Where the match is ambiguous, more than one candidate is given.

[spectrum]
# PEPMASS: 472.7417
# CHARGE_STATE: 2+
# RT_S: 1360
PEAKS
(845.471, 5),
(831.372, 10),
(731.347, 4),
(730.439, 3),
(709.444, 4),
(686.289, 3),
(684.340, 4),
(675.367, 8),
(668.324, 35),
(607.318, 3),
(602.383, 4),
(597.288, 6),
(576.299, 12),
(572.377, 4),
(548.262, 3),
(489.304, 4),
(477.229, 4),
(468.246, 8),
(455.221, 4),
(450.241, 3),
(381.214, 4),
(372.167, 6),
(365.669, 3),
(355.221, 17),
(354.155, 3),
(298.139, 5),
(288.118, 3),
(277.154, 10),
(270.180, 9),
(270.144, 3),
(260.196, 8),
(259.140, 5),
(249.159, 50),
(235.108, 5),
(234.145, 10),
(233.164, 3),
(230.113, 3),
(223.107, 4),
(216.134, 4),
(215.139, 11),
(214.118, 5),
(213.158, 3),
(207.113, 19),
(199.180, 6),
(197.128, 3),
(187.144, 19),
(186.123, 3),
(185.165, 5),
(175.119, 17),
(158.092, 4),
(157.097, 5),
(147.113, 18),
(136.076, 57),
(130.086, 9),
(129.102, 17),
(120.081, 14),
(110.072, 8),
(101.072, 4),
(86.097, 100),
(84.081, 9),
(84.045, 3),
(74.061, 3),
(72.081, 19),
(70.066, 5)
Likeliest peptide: LYAESFSK 99%
Modified residues: none
Formula: C44H65N9O14
Theoretical neutral mass: 943.4651 Da
Mass error: +4.0 ppm
Intensity explained: 59%
Backbone bonds with an ion: 6 of 7
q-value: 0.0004
Organism: Psylliodes chrysocephalus
Neutral mass: 943.469 Da
Interpreted peaks:
m/z 84.045: immonium E-18
m/z 84.081: immonium K-17
m/z 86.097: immonium L/I
m/z 120.081: immonium F
m/z 129.102: y1-18
m/z 130.086: y1-17
m/z 136.076: immonium Y
m/z 147.113: y1
m/z 207.113: int. YA-28
m/z 216.134: y2-18
m/z 234.145: y2
m/z 235.108: int. YA
m/z 249.159: a2
m/z 277.154: b2
m/z 288.118: int. AES
m/z 381.214: y3
m/z 468.246: y4
m/z 477.229: b4
m/z 597.288: y5
m/z 668.324: y6
Likely co-fragmented peptide: VGLVVDQSK [z=2] - b2 157.097, b3 270.180, y5 576.299, y6 675.367, y8 845.471

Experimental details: Sample: Psylliodes chrysocephalus. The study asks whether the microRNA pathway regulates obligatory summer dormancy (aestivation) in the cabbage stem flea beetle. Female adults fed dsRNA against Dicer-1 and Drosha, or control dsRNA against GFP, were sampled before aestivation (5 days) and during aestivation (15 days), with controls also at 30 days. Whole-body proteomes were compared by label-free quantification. Recorded for this sample: material: whole body, adult females (pool of 4). Proteolysis: trypsin. The mass spectrometer used was Q Exactive, with HCD as the fragmentation method.